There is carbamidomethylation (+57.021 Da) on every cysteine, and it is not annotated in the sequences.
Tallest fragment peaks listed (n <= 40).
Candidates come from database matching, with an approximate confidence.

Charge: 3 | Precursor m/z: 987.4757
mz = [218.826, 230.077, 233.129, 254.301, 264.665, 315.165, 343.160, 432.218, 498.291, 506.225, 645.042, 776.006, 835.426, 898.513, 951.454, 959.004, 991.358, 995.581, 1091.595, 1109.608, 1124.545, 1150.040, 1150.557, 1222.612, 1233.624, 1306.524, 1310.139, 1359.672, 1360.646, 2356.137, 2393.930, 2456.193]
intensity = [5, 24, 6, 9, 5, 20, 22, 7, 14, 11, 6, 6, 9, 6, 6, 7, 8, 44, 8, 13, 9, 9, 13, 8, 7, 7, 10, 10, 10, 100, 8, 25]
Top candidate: DGGLYVGPAGVAYAFYHVATSGLFDEQR (confidence 90%)
Modifications: none | Elemental formula: C136H194N34O41 | Intensity explained: 48% | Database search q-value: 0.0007 | Protein: LanC-like protein 3 homolog (NEMVEDRAFT_v1g102076, A7S2P7) | Position in protein: 48-75 | Precursor neutral mass: 2959.405 Da | Order taken from the database: D1-G3, P8-Y16, V18-T20, S21-D25, E26-R28
Peak labels:
2356.14: y22
230.08: b3
343.16: b4
315.17: a4
506.23: b5
1359.67: y12
1150.04: y21^2+
1222.61: y11
432.22: y3
951.45: y8

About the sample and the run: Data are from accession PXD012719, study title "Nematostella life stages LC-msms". Biological source: Nematostella vectensis. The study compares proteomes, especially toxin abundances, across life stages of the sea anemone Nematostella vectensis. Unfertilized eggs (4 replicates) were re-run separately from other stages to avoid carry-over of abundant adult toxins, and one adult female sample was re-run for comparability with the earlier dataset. The proteins underwent trypsin digestion. The data come from Q Exactive. Processing: isotope clusters collapsed and converted to charge 1; other peaks left as measured.